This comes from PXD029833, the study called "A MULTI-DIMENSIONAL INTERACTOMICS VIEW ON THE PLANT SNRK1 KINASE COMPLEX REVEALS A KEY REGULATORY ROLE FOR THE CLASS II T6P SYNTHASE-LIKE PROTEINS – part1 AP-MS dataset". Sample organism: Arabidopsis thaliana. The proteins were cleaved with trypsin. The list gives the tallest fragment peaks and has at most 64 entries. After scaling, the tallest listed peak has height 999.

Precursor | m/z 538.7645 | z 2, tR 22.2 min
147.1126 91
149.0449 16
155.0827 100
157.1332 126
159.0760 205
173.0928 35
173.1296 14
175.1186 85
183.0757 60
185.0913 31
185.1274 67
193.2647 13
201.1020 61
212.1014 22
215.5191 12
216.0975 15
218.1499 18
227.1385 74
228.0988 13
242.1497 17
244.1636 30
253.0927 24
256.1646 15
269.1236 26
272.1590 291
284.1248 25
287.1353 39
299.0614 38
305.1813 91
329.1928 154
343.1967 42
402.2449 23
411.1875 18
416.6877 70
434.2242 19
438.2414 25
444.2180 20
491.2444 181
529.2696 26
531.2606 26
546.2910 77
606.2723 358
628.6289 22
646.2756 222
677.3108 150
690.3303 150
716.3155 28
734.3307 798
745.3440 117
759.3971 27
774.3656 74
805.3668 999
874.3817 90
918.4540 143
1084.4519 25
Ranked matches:
#1 SAIAGAN[+0.9840]GESAK, probability 0.99
Chemical formula: C43H73N13O19
Explained intensity: 66%
Backbone bonds with an ion: 10 of 11
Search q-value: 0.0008
Source protein: RNA-binding protein Y14 (Y14, F4I9J7)
Residues: 42-53
What each peak is:
147.1126: y1
157.1332: int(AI-CO)
159.0760: b2
185.1274: int(AI)
218.1499: y2
242.1497: int(IAG)
244.1636: a3
256.1646: int(AIA)
272.1590: b3
305.1813: y3
343.1967: b4
434.2242: y4
491.2444: y5
606.2723: y6
677.3108: y7
716.3155: y8-H2O
734.3307: y8
805.3668: y9
918.4540: y10